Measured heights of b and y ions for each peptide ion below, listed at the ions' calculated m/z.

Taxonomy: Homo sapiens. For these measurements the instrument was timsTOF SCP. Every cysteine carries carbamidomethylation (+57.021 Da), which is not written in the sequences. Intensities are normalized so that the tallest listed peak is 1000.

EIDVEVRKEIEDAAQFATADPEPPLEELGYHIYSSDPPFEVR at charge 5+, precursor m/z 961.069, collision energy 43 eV
[274.19,555] <y2>;
[372.71,660] <y6++>;
[457.23,571] <b4>;
[586.27,565] <b5>;
[655.32,209] <y11++>;
[685.34,278] <b6>;
[744.40,607] <y6>;
[799.41,618] <b14++>;
[833.90,445] <y14++>;
[841.44,267] <b7>;
[859.43,523] <y7>;
[863.44,419] <b15++>;
[890.44,519] <y15++>;
[936.97,822] <b16++>;
[946.46,330] <y8>;
[954.96,733] <y16++>;
[972.49,372] <b17++>;
[1019.48,445] <y17++>;
[1023.01,204] <b18++>;
[1033.49,126] <y9>;
[1058.53,47] <b19++>;
[1116.04,1000] <b20++>;
[1173.08,482] <y20++>;
[1229.09,445] <b22++>;
[1286.12,366] <y22++>;
[1309.64,298] <y11>;
[1343.64,220] <y23++>

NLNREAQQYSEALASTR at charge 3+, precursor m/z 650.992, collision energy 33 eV
[314.16,1000] <b5++>;
[363.20,819] <y3>;
[413.71,775] <b7++>;
[434.24,949] <y4>;
[477.74,978] <b8++>;
[498.28,377] <b4>;
[547.32,681] <y5>;
[559.27,232] <b9++>;
[563.28,898] <y10++>;
[602.79,254] <b10++>;
[618.36,812] <y6>;
[627.31,420] <y11++>;
[627.32,753] <b5>;
[667.31,775] <b11++>;
[698.36,413] <b6>;
[702.83,855] <b12++>;
[727.35,645] <y13++>;
[747.40,630] <y7>;
[805.40,819] <y14++>;
[826.42,391] <b7>;
[834.43,449] <y8>;
[862.42,138] <y15++>;
[888.93,652] <b16++>;
[954.48,341] <b8>;
[997.49,442] <y9>;
[1117.54,645] <b9>;
[1125.55,225] <y10>

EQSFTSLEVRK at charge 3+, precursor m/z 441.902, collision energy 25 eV
[303.21,826] <y2>;
[366.22,880] <y6++>;
[402.28,688] <y3>;
[416.75,916] <y7++>;
[490.28,1000] <y8++>;
[531.32,833] <y4>;
[533.80,791] <y9++>;
[597.83,617] <y10++>;
[644.41,299] <y5>;
[731.44,707] <y6>;
[832.49,581] <y7>

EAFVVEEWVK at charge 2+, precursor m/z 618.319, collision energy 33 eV
[246.18,225] <y2>;
[348.16,418] <b3>;
[432.26,240] <y3>;
[447.22,204] <b4>;
[546.29,173] <b5>;
[561.30,775] <y4>;
[675.33,236] <b6>;
[690.35,317] <y5>;
[789.41,1000] <y6>;
[888.48,405] <y7>;
[1035.55,243] <y8>

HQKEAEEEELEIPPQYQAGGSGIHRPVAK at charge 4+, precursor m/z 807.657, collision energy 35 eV
[511.30,511] <y10++>;
[523.26,542] <b4>;
[555.74,400] <b9++>;
[594.30,47] <b5>;
[612.28,710] <b10++>;
[676.80,521] <b11++>;
[707.43,253] <y6>;
[733.34,284] <b12++>;
[881.97,1000] <y17++>;
[1465.68,147] <b12>

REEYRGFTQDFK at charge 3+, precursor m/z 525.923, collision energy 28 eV
[294.18,740] <y2>;
[409.21,550] <y3>;
[415.19,595] <b3>;
[520.25,1000] <b8++>;
[537.27,611] <y4>;
[584.28,168] <b9++>;
[641.79,893] <b10++>;
[715.33,634] <b11++>

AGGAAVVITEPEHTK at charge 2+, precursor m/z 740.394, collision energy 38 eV
[248.16,290] <y2>;
[257.12,295] <b4>;
[328.16,644] <b5>;
[385.22,209] <y3>;
[427.23,1000] <b6>;
[514.26,142] <y4>;
[526.30,840] <b7>;
[611.31,617] <y5>;
[639.38,219] <b8>;
[740.36,455] <y6>;
[740.43,162] <b9>;
[841.41,737] <y7>;
[869.47,194] <b10>;
[954.49,531] <y8>;
[1053.56,258] <y9>;
[1152.63,125] <y10>;
[1223.66,125] <y11>;
[1294.70,174] <y12>

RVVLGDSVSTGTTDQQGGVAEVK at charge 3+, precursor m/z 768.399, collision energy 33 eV
[246.18,273] <y2>;
[355.25,318] <b3>;
[364.21,352] <b7++>;
[375.22,439] <y3>;
[394.22,526] <y8++>;
[413.74,466] <b8++>;
[446.26,379] <y4>;
[457.26,383] <b9++>;
[458.25,640] <y9++>;
[468.33,284] <b4>;
[507.78,599] <b10++>;
[515.76,485] <y10++>;
[536.29,455] <b11++>;
[545.33,477] <y5>;
[566.29,390] <y11++>;
[586.82,318] <b12++>;
[602.35,273] <y6>;
[616.81,280] <y12++>;
[640.38,288] <b6>;
[645.32,523] <y13++>;
[659.37,1000] <y7>;
[694.85,519] <b14++>;
[695.84,345] <y14++>;
[727.41,345] <b7>;
[739.36,636] <y15++>;
[758.88,193] <b15++>;
[787.43,242] <y8>;
[822.91,549] <b16++>;
[826.48,519] <b8>;
[832.41,133] <y17++>;
[851.42,568] <b17++>;
[889.92,462] <y18++>;
[913.51,333] <b9>;
[915.49,284] <y9>;
[918.43,76] <y19++>;
[929.47,273] <b19++>;
[964.99,420] <b20++>;
[974.98,352] <y20++>;
[1014.56,352] <b10>;
[1029.51,443] <b21++>;
[1030.52,227] <y10>;
[1071.58,326] <b11>;
[1131.56,405] <y11>;
[1172.63,45] <b12>;
[1289.63,38] <y13>;
[1390.68,250] <y14>